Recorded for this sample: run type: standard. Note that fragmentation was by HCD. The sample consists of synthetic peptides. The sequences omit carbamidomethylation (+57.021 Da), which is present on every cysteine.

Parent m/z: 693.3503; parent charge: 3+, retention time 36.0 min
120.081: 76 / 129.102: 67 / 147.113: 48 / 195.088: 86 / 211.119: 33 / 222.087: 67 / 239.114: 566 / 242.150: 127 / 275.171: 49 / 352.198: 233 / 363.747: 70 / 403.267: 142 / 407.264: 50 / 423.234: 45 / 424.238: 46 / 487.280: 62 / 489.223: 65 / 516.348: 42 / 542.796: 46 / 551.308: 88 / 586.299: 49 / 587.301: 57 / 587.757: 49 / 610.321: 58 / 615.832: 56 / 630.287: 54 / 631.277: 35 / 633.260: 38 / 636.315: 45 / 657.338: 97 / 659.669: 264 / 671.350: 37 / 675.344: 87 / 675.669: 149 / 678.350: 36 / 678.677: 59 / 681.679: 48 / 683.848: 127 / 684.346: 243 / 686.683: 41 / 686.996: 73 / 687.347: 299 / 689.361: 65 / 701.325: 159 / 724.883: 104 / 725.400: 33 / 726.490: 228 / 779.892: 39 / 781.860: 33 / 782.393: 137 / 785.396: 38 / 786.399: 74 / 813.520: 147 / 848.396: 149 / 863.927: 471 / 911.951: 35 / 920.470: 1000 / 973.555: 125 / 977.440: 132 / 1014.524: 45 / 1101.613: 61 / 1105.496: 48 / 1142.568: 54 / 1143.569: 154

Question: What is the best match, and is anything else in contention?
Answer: THLYDAFEQCSPLIKQK, probability 99%

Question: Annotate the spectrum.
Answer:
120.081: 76 [immonium F] / 129.102: 67 [y1-H2O] / 147.113: 48 [y1] / 195.088: 86 [n/a] / 211.119: 33 [a2] / 222.087: 67 [n/a] / 239.114: 566 [b2] / 242.150: 127 [n/a] / 275.171: 49 [y2] / 352.198: 233 [b3] / 363.747: 70 [y6²⁺] / 403.267: 142 [y3] / 407.264: 50 [y7²⁺] / 423.234: 45 [n/a] / 424.238: 46 [n/a] / 487.280: 62 [y8²⁺] / 489.223: 65 [b8²⁺] / 516.348: 42 [y4] / 542.796: 46 [y9-NH3²⁺] / 551.308: 88 [y9²⁺] / 586.299: 49 [n/a] / 587.301: 57 [n/a] / 587.757: 49 [n/a] / 610.321: 58 [n/a] / 615.832: 56 [y10²⁺] / 630.287: 54 [b5] / 631.277: 35 [n/a] / 633.260: 38 [b10²⁺] / 636.315: 45 [n/a] / 657.338: 97 [n/a] / 659.669: 264 [y16³⁺] / 671.350: 37 [n/a] / 675.344: 87 [n/a] / 675.669: 149 [n/a] / 678.350: 36 [n/a] / 678.677: 59 [n/a] / 681.679: 48 [n/a] / 683.848: 127 [n/a] / 684.346: 243 [n/a] / 686.683: 41 [n/a] / 686.996: 73 [n/a] / 687.347: 299 [precursor-H2O³⁺] / 689.361: 65 [y11²⁺] / 701.325: 159 [b6] / 724.883: 104 [y12²⁺] / 725.400: 33 [n/a] / 726.490: 228 [y6] / 779.892: 39 [n/a] / 781.860: 33 [b13²⁺] / 782.393: 137 [y13²⁺] / 785.396: 38 [n/a] / 786.399: 74 [n/a] / 813.520: 147 [y7] / 848.396: 149 [b7] / 863.927: 471 [y14²⁺] / 911.951: 35 [y15-NH3²⁺] / 920.470: 1000 [y15²⁺] / 973.555: 125 [y8] / 977.440: 132 [b8] / 1014.524: 45 [n/a] / 1101.613: 61 [y9] / 1105.496: 48 [b9] / 1142.568: 54 [n/a] / 1143.569: 154 [n/a]